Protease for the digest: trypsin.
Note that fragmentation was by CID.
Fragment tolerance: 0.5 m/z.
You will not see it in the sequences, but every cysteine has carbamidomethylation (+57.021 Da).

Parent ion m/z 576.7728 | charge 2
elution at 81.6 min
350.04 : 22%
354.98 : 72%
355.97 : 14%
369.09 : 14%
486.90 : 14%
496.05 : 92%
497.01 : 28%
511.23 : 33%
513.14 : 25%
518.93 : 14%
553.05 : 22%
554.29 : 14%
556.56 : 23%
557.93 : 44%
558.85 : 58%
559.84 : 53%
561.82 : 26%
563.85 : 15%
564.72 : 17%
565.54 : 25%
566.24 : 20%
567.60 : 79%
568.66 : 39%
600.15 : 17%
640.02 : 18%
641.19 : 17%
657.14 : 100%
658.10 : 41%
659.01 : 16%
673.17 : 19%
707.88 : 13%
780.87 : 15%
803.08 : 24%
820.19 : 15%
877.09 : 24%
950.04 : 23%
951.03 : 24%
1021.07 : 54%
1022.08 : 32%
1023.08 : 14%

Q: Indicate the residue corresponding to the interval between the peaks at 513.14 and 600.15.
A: The spacing comes out at 87.01. That corresponds to serine (S), residue mass 87.03.

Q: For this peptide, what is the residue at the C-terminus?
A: Leucine or isoleucine [L/I].

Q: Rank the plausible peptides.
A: GAFGYGSYFAL, 99%

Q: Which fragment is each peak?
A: 350.04 (y3), 496.05 (b5), 497.01 (b5 iso1), 513.14 (y4), 553.05 (b6), 567.60 (precursor-H2O++), 600.15 (y5), 640.02 (b7), 657.14 (y6), 658.10 (y6 iso1), 803.08 (b8), 820.19 (y7), 877.09 (y8)

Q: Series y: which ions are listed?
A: y3, y4, y5, y6, y7 and y8.

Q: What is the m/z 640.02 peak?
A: m/z 640.02 is identified as b7, representing the first 7 residues (GAFGYGS), charge 1+.